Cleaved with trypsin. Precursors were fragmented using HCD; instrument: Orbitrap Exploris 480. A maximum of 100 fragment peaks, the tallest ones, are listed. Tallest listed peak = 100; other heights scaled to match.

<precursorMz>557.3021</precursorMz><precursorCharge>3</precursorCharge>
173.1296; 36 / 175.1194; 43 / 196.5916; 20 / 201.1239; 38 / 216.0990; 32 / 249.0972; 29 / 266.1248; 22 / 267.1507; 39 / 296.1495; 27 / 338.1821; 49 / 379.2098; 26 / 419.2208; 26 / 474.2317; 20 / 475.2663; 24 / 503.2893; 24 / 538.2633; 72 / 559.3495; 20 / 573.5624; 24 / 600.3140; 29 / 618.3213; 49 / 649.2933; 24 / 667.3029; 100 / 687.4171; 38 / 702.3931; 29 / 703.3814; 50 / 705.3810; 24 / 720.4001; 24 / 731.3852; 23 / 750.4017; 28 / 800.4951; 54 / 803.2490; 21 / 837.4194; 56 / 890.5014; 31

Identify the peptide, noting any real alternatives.
1. QHLLLDLGLEAEYR (prob. 99%)

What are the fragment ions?
175.1194 → y1
249.0972 → b2-NH3
266.1248 → b2
338.1821 → y2
379.2098 → b3
475.2663 → b4-NH3
538.2633 → y4
649.2933 → y5-H2O
667.3029 → y5
702.3931 → b6-H2O
703.3814 → b6-NH3
720.4001 → b6
837.4194 → y7
890.5014 → b8

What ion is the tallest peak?
m/z: 667.3029 | Ion: y5 | Description: the last 5 residues (EAEYR), charge 1+

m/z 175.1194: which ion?
The ion y1 gives the peak at m/z 175.1194; it corresponds to the last residue (R), charge 1+.